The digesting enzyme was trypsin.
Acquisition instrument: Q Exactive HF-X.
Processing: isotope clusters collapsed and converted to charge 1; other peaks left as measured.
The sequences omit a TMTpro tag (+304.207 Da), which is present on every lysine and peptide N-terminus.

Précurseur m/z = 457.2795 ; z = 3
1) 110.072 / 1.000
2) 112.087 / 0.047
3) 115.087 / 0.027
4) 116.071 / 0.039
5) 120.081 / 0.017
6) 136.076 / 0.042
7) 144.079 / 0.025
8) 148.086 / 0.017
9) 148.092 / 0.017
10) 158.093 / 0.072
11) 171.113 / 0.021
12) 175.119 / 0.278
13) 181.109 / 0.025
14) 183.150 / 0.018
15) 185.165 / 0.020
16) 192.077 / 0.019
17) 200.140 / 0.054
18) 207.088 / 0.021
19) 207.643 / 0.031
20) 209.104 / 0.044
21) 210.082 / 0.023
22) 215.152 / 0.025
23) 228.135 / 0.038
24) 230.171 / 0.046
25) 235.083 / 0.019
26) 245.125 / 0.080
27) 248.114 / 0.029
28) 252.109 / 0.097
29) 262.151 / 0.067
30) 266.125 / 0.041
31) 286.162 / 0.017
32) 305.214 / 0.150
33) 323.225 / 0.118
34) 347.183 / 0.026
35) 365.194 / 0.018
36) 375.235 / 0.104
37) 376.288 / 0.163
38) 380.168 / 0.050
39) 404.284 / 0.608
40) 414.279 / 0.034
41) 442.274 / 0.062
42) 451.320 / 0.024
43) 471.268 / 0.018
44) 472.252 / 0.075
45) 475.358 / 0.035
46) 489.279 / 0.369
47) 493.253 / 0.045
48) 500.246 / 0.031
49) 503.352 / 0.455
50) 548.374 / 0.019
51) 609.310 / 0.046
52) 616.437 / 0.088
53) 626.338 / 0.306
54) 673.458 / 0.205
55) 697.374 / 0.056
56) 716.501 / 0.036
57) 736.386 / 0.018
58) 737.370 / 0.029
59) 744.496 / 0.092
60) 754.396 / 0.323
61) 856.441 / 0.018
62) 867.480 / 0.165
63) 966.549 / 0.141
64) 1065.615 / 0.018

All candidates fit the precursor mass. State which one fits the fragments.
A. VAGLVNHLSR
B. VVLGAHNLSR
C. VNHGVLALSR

Candidate B: VVLGAHNLSR. Matched b and y ions by option: 7 for A, 14 for B and 5 for C.

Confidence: 99%
Labelled peaks: immonium H = 110.072 | immonium R-NH3 = 112.087 | y1-NH3 = 158.093 | int(LG) = 171.113 | y1 = 175.119 | int(AH-CO) = 181.109 | int(NL-CO) = 200.140 | int(AH) = 209.104 | int(NL) = 228.135 | y2-NH3 = 245.125 | int(HN) = 252.109 | y2 = 262.151 | int(GAH) = 266.125 | intact tag = 305.214 | int(HNL) = 365.194 | y3 = 375.235 | a1 = 376.288 | int(GAHN) = 380.168 | b1 = 404.284 | y4-H2O = 471.268 | y4-NH3 = 472.252 | a2 = 475.358 | y4 = 489.279 | b2 = 503.352 | y5-NH3 = 609.310 | b3 = 616.437 | y5 = 626.338 | b4 = 673.458 | y6 = 697.374 | a5 = 716.501 | y7-H2O = 736.386 | y7-NH3 = 737.370 | b5 = 744.496 | y7 = 754.396 | y8 = 867.480 | y9 = 966.549